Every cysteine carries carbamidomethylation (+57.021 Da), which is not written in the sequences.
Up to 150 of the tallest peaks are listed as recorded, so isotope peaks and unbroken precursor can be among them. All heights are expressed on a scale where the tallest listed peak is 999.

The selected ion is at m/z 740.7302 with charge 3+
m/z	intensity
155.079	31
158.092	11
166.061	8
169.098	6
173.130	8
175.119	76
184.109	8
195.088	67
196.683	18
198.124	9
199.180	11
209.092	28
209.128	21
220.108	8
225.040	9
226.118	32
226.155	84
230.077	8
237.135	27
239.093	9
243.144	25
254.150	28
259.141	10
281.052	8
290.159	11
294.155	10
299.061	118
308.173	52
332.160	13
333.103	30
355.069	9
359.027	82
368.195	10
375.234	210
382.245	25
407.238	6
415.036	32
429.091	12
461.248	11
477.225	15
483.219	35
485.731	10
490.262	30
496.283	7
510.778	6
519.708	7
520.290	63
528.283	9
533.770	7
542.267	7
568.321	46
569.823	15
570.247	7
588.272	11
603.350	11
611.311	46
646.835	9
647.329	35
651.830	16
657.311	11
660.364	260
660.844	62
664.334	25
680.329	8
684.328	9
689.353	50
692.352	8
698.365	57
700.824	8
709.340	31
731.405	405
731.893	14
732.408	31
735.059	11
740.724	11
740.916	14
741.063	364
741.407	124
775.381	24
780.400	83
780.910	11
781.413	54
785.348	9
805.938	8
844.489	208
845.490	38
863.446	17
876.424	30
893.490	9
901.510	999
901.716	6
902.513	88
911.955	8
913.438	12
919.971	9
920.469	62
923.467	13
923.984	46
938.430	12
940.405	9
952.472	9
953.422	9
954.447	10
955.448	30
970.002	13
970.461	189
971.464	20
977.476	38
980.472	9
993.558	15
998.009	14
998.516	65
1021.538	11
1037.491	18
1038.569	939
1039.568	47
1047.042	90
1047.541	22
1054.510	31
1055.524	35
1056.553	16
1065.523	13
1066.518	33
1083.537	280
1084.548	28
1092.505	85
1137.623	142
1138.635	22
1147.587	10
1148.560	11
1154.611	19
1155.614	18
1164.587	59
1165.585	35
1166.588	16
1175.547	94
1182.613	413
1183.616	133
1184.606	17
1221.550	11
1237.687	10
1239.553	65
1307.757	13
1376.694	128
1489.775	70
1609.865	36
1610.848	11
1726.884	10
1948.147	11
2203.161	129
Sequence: KPGVNDSTNGLVHGIAGLDVTR
P(correct): 0.99
Chemical formula: C94H158N30O32
Intensity explained: 63%
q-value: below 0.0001
Protein match: Uncharacterized protein (SMACR_00634, A0A8S8ZTG5)
Position in protein: 559-580
Species: Sordaria macrospora
Order not shown by the fragments: K1-P2, G3-V4, S7-N9, V20-T21
Fragment ions:
901.510: y_9
1038.569: y_10
1182.613: b_12
731.405: y_7
1083.537: b_11
660.364: y_6
375.234: y_3
844.489: y_8
970.461: b_10
1183.616: b_12 isotope
1376.694: b_14
902.513: y_9 isotope
226.155: b_2
175.119: y_1
1489.775: b_15
195.088: internal-HG
308.173: internal-HGI
1039.568: y_10 isotope
611.311: b_6
845.490: y_8 isotope
1609.865: y_16
483.219: internal-PGVND
1066.518: b_11-NH3
732.408: y_7 isotope
490.262: y_4
254.150: internal-PGV
1084.548: b_11 isotope
237.135: internal-VH
382.245: b_4
209.128: b_2-NH3
971.464: b_10 isotope
1154.611: a_12
1155.614: a_12 isotope
651.830: b_13-NH3++
477.225: b_10-NH3++
998.009: y_20++
1065.523: b_11-H2O
923.467: b_19++
913.438: b_9
1021.538: y_10-NH3
740.724: precursor+++
603.350: y_5
158.092: y_1-NH3
735.059: precursor-NH3+++
368.195: internal-PGVN
259.141: y_2-NH3
485.731: b_10++
294.155: internal-VHG
919.971: y_18++
680.329: b_7-H2O
230.077: internal-ND
496.283: b_5
570.247: internal-PGVNDS
510.778: y_10-H2O++
407.238: internal-GLVH

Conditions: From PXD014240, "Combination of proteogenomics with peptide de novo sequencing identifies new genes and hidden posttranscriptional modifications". Organism: Sordaria macrospora. The sample: strain: R19027 (wild type); genotype: wild type; genome: PRJNA391581; material: mycelium; time: 7 days; medium: BMM liquid medium; method: trypsin digestion, pH 8. Digestion protease: trypsin.